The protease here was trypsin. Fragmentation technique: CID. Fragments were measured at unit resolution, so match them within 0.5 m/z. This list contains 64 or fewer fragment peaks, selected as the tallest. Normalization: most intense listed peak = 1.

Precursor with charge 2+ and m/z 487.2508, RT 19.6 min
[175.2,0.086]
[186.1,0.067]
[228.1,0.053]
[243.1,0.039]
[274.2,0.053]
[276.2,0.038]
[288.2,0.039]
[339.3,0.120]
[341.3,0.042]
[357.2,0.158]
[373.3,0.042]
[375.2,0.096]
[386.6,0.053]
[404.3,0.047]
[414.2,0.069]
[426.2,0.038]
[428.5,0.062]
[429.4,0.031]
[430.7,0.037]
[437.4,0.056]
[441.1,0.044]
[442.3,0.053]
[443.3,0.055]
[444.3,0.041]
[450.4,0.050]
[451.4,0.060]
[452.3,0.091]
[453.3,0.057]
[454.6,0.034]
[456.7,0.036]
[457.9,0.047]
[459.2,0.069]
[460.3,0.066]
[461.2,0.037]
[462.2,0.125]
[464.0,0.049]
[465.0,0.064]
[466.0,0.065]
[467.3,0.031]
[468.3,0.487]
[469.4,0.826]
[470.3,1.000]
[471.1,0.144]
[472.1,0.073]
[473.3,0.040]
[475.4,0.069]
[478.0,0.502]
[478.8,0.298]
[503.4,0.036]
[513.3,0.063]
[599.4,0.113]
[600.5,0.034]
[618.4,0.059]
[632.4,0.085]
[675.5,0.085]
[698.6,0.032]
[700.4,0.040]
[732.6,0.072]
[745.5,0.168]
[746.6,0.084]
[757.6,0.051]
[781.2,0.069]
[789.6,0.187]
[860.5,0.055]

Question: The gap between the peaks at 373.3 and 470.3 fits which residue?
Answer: Difference 97.0, in line with proline (P) (residue mass 97.1).

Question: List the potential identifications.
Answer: ESGTEPVVR
Match confidence: 99%

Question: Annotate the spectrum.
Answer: 175.2 (y1), 357.2 (b4-H2O), 373.3 (y3), 375.2 (b4), 470.3 (y4), 471.1 (y4 13C), 478.0 (p-H2O 2+), 599.4 (y5), 600.5 (y5 13C)

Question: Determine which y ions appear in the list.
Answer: y1, y3, y4 and y5.